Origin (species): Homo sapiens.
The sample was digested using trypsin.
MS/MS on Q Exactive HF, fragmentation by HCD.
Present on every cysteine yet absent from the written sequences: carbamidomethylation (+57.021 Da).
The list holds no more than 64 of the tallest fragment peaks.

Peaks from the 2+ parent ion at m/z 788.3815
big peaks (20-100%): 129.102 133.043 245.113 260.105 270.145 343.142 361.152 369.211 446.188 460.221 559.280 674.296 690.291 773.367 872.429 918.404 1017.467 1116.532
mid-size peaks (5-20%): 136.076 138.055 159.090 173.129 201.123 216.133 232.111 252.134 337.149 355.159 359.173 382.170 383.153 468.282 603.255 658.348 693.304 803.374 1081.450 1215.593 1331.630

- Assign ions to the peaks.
  245.11 y2 | 603.26 y5 | 690.29 y6 | 803.37 y7 | 918.40 y8 | 1017.47 y9 | 1116.53 y10 | 1215.59 y11 | 201.12 b2 | 361.15 b3 | 460.22 b4 | 559.28 b5 | 658.35 b6 | 773.37 b7 | 1331.63 b12 | 343.14 b3-H2O | 173.13 a2 | 216.13 internal-SK | 232.11 internal-CV-CO | 260.11 internal-CV | 359.17 internal-CVV | 446.19 internal-SKDD | 133.04 immonium C(cam)

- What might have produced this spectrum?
  VTCVVVDISKDDPE 0.99

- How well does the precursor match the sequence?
  Expected m/z 788.3822; deviation -0.9 ppm.